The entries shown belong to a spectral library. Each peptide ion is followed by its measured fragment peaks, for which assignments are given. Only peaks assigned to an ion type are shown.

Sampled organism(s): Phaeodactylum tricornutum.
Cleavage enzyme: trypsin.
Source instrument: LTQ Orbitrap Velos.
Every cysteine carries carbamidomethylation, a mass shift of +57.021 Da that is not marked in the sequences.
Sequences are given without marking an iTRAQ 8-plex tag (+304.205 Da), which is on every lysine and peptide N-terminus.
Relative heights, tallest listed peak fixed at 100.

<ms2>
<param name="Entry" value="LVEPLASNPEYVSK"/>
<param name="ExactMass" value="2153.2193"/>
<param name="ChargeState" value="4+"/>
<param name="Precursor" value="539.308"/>
<mzs>451.315 646.404 418.293 136.076 517.364 800.479 637.415 305.210 102.055 513.791 754.913 1128.655 1026.567 483.254 856.551 927.576</mzs>
<intensities>100.0 33.5 24.4 20.0 19.0 13.0 11.3 10.9 9.7 7.5 7.2 6.9 6.6 5.6 4.2 3.4</intensities>
<annotation>"y1" "b3" "b1" "imm. Y" "b2" "y4" "y3" "tag ion" "imm. E" "y6²⁺" "y11²⁺" "b8" "y6" "int. PLASN" "b5" "b6"</annotation>
</ms2>
How sure: 99%

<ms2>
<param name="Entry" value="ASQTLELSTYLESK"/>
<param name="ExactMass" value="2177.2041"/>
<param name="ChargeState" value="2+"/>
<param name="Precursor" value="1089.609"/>
<mzs>376.247 934.511 692.385 538.348 591.337 805.471 463.279 451.315 1047.597 136.076 305.209 674.376 667.387 1217.663 1134.629 780.475 573.325 445.269 1116.620 1131.612 563.343 777.474 243.134 664.393 906.513 787.461 348.253 435.283 943.545 215.138 649.377 1044.591 344.182 277.155 1235.675</mzs>
<intensities>100.0 82.0 59.1 39.9 39.0 36.8 32.6 31.4 30.0 24.2 23.6 23.5 17.0 16.8 15.7 14.2 13.1 13.0 12.8 12.8 12.6 12.4 11.6 11.3 11.2 10.6 10.4 9.9 8.9 8.8 8.1 6.0 5.7 5.1 4.9</intensities>
<annotation>"b1" "b6" "b4" "y2" "b3" "b5" "b2" "y1" "b7" "imm. Y" "tag ion" "b4-H2O" "y3" "b9-H2O" "b8" "y4" "b3-H2O" "b2-H2O" "b8-H2O" "y7" "a3" "a5" "int. LE" "a4" "a6" "b5-H2O" "a1" "a2" "y5" "int. TL" "y3-H2O" "y6" "int. TLE" "int. YL" "b9"</annotation>
</ms2>
How sure: 99%

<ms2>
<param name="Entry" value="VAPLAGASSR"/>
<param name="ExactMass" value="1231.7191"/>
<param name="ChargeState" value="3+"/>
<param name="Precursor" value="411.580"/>
<mzs>475.315 548.279 477.242 175.119 404.278 661.361 305.209 685.450 447.323 758.414 420.219 112.087</mzs>
<intensities>100.0 51.4 48.1 44.4 33.6 21.9 13.7 9.7 8.8 8.6 7.9 5.3</intensities>
<annotation>"b2" "y6" "y5" "y1" "b1" "y7" "tag ion" "b4" "a2" "y8" "y4" "imm. R-NH3"</annotation>
</ms2>
How sure: 99%

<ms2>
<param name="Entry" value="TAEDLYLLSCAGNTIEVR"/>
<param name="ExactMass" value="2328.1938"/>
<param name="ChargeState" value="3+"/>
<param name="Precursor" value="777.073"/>
<mzs>997.511 834.448 136.076 1106.525 721.365 788.426 1110.595 859.463 1019.495 1219.608 175.119 274.187 305.210 806.452 731.408 403.228 969.517 1332.701 133.043 406.259 617.362</mzs>
<intensities>100.0 94.4 83.7 68.8 53.5 52.8 45.6 41.9 31.4 25.9 23.0 18.2 17.7 10.9 10.4 8.7 8.5 8.4 8.0 7.6 6.7</intensities>
<annotation>"b6" "b5" "imm. Y" "y10" "b4" "y7" "b7" "y8" "y9" "y11" "y1" "y2" "tag ion" "a5" "y6" "y3" "a6" "y12" "imm. C(cam)" "b1" "y5"</annotation>
</ms2>
How sure: 99%